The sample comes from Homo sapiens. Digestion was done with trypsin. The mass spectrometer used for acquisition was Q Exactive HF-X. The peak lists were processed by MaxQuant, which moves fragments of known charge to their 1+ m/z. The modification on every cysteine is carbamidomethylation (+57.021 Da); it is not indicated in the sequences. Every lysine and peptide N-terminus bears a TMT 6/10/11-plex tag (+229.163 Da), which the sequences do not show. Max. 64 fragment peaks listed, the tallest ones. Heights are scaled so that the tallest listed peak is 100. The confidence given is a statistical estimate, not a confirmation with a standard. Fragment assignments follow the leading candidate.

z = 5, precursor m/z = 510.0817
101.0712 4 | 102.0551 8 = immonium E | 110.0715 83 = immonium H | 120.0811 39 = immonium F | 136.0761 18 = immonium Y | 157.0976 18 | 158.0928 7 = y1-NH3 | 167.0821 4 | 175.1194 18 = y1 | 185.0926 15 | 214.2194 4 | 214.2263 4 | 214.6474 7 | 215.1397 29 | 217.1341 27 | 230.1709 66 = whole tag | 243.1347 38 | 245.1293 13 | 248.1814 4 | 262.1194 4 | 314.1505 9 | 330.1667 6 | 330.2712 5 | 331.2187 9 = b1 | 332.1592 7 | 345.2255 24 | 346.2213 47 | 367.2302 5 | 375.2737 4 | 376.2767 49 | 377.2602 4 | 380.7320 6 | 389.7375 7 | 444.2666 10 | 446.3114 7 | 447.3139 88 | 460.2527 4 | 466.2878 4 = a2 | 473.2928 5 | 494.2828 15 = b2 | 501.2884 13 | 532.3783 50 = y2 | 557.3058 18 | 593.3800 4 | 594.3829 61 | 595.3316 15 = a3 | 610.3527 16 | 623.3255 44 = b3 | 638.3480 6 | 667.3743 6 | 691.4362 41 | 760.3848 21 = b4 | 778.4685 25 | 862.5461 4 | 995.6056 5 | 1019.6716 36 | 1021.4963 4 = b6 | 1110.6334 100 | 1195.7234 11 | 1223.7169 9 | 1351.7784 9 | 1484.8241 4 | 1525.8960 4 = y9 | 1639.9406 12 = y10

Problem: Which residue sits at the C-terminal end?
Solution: Arginine (R).

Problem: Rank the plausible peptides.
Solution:
1. TYEHFNAMGKYVDKR - 99%

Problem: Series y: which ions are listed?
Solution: y1, y2, y9 and y10.